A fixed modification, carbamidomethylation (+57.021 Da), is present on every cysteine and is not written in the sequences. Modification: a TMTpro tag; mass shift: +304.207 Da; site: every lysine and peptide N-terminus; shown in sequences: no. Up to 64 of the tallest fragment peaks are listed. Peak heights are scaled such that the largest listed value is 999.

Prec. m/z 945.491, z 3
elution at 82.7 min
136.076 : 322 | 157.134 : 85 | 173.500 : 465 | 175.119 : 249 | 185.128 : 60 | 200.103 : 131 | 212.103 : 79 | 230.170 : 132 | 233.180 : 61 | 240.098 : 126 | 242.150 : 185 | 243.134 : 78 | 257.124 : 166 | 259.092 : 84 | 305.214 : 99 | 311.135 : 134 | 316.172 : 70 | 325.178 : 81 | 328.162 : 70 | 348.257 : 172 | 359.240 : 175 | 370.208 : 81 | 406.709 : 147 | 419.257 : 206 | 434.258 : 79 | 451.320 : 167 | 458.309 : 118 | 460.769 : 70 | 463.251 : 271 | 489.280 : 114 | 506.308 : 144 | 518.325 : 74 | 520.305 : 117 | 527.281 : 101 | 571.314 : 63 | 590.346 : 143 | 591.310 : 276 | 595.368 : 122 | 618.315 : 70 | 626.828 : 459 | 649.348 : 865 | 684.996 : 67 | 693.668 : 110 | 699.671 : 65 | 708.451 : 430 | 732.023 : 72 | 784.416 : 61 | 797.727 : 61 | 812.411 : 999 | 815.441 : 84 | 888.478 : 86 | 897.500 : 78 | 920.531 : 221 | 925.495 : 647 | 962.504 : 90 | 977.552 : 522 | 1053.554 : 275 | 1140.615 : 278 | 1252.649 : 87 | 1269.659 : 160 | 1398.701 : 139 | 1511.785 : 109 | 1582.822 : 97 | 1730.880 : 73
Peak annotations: imm. Y 136.076 | AL-CO internal 157.134 | y1 175.119 | AL internal 185.128 | QA internal 200.103 | LQ internal 242.150 | LE internal 243.134 | QQ internal 257.124 | EE internal 259.092 | intact tag 305.214 | QQA internal 328.162 | y3 359.240 | LQQ internal 370.208 | b1 419.257 | y4 458.309 | y8++ 460.769 | y9++ 489.280 | b2 520.305 | y5 595.368 | b3 649.348 | y6 708.451 | a4 784.416 | b4 812.411 | a5 897.500 | y8 920.531 | b5 925.495 | y9 977.552 | b6 1053.554 | y10 1140.615 | b8 1252.649 | y11 1269.659 | y12 1398.701 | y13 1511.785 | y14 1582.822
Assignment: NTEYLQQAALEEYGPDLHVALR
Confidence in the match: 0.99
Not ruled out: nothing close
PTMs: only the fixed ones
Chemical formula: C120[13C]7H197N31[15N]2O40
Explained intensity: 65%
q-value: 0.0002
Neutral mass: 2833.451 Da
Order not fixed by the main ion series: Q7-A8, P15-D16, A20-L21

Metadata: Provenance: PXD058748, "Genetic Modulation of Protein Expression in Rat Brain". The material is from Rattus norvegicus. Recorded for this sample: material: whole brain. The proteins had been digested by trypsin. How were the spectra acquired? On Orbitrap Fusion, using HCD.